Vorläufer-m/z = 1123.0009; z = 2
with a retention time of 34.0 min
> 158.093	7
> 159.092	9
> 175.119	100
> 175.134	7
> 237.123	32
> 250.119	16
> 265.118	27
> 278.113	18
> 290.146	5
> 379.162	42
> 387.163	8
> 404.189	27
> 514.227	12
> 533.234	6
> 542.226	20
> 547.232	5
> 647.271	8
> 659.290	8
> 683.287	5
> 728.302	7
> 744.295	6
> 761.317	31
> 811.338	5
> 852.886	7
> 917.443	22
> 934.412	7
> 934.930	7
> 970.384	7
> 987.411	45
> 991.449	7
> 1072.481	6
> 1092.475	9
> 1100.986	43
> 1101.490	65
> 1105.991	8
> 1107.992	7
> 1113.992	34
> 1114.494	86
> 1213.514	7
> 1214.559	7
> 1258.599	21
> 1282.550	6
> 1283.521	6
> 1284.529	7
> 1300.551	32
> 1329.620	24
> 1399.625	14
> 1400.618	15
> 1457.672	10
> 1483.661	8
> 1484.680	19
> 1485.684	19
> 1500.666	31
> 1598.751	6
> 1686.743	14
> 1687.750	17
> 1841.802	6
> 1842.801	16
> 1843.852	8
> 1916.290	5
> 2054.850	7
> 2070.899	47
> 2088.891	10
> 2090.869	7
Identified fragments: {"175.119": "y1 +R", "290.146": "y2 +D", "404.189": "y3 +N", "533.234": "y4 +E", "647.271": "y5 +N", "761.317": "y6 +N", "987.411": "y8 +PE", "659.290": "y11^2 +SSR", "1072.481": "y17^2", "265.118": "b2 +TY", "379.162": "b3 +N", "542.226": "b4 +Y", "728.302": "b5 +W", "1258.599": "b10", "1484.680": "b12 +PE", "1841.802": "b15 +NNE", "2070.899": "b17 +ND", "158.093": "y1-17", "387.163": "y3-17", "744.295": "y6-17", "970.384": "y8-17", "1213.514": "y10-17", "1300.551": "y11-17", "1399.625": "y12-17", "1500.666": "y13-17", "1686.743": "y14-17", "811.338": "b6-18", "237.123": "a2", "514.227": "a4", "1113.992": "parent-18^2", "1114.494": "parent-17^2", "250.119": "internal YN-28", "278.113": "internal YN", "159.092": "imm(W)", "1400.618": "y12-17 M+1", "1485.684": "b12 M+1", "1687.750": "y14-17 M+1"}
Assignment: TYNYWTVSSRPENNENDR
Est. probability: 99%
Mods: none | Precursor error: +1.8 ppm | Share of listed intensity explained: 71% | Precursor neutral mass: 2243.987 Da | Order not shown by the fragments: T6-V7, S8-R10, P11-E12

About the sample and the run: Digest: trypsin. Fragmentation mode: HCD.